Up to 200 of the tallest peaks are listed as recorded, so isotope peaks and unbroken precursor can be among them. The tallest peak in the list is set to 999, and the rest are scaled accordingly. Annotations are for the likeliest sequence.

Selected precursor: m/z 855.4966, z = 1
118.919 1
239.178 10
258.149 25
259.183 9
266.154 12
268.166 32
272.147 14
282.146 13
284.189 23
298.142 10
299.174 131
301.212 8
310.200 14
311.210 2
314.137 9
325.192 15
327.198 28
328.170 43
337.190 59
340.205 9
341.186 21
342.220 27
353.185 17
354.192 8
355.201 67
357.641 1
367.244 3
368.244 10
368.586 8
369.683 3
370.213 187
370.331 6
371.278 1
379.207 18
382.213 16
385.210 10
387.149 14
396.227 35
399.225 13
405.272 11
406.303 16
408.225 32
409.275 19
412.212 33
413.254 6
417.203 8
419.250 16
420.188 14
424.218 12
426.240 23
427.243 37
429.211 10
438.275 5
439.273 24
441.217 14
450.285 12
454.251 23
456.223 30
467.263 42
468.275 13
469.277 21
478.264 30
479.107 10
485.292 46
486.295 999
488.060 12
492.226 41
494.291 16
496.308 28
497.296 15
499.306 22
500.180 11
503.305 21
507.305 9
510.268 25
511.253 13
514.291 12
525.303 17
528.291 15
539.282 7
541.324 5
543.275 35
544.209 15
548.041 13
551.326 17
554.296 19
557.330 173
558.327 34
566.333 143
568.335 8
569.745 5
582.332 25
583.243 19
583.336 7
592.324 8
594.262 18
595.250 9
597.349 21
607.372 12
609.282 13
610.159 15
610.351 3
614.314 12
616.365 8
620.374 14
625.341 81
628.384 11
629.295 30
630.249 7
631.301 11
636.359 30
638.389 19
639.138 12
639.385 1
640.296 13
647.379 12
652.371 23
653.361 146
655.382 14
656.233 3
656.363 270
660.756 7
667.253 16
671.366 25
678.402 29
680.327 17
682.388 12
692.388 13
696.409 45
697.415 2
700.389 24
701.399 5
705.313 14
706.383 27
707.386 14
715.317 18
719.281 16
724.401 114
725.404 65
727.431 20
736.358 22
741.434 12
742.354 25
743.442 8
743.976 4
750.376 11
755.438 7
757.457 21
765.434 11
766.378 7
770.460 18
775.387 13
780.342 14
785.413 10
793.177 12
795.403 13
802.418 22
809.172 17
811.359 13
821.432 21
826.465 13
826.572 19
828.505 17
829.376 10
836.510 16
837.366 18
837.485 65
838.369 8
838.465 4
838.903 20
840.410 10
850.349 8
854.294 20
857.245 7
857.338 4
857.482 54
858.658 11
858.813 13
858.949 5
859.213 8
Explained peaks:
m/z 258.149: int. VSA
m/z 268.166: int. VAP
m/z 299.174: b3
m/z 342.220: a4
m/z 353.185: b4-17
m/z 354.192: b4-17 iso1
m/z 355.201: int. APVS
m/z 370.213: b4
m/z 396.227: int. QVAP
m/z 439.273: a5
m/z 467.263: b5
m/z 486.295: y5
m/z 557.330: y6
m/z 558.327: y6 iso1
m/z 566.333: b6
m/z 638.389: y7-18
m/z 639.385: y7-18 iso1
m/z 653.361: b7
m/z 696.409: a8
m/z 697.415: a8 iso1
m/z 706.383: b8-18
m/z 707.386: b8-18 iso1
m/z 724.401: b8
m/z 725.404: b8 iso1
m/z 837.485: parent-18
m/z 838.465: parent-17
Sequences that fit:
1. AQVAPVSAL, secure
Modified residues: none
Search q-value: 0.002
Taxon: Homo sapiens
Precursor neutral mass: 854.489 Da
Likely co-fragmented peptide: TVPPSGLSV/1 at m/z 856.48, with b6 539.282, b7 652.371, y7 656.363, y8 755.438

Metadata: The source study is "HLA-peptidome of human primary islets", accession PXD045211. The sample originates from Homo sapiens. The sample: material: pancreatic islets; clinical group: non-diabetic donor; treatment: none (untreated); extract: HLA class I-bound peptides (W6/32 immunoprecipitation). The samples were not digested with a protease. Tandem mass spectra were obtained on timsTOF SCP.